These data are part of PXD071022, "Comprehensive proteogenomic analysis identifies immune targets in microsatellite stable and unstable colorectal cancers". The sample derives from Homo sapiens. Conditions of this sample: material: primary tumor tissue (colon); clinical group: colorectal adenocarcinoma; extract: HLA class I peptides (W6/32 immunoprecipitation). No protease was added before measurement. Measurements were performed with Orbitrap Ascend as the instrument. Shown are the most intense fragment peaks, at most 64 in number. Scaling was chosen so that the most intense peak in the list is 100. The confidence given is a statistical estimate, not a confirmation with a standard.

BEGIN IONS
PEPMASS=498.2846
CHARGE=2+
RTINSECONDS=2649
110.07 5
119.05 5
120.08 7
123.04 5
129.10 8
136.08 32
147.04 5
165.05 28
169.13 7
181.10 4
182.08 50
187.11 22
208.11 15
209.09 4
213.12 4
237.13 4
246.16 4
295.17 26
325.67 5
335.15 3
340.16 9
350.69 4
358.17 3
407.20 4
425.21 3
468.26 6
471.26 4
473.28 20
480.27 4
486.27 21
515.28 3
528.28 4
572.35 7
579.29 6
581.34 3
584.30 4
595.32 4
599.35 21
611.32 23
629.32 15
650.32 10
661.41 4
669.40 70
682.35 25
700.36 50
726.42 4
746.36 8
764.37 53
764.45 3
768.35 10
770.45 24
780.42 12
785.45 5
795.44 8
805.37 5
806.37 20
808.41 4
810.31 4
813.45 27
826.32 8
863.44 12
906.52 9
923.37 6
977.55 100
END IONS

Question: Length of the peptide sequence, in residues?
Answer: 9 residues long.

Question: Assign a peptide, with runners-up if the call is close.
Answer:
- QPTPVNIRA	very strong

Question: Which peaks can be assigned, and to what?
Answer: 208.11 b2-H2O+; 209.09 b2-NH3+; 246.16 y2+; 473.28 y4+; 572.35 y5+; 669.40 y6+; 770.45 y7+; 906.52 b8+

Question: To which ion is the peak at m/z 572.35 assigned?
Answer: Assignment for m/z 572.35: y5+, i.e. the last 5 residues (VNIRA), charge 1+.

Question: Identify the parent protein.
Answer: Chromatin target of PRMT1 protein (CHTOP, Q9Y3Y2), residues 31 to 39.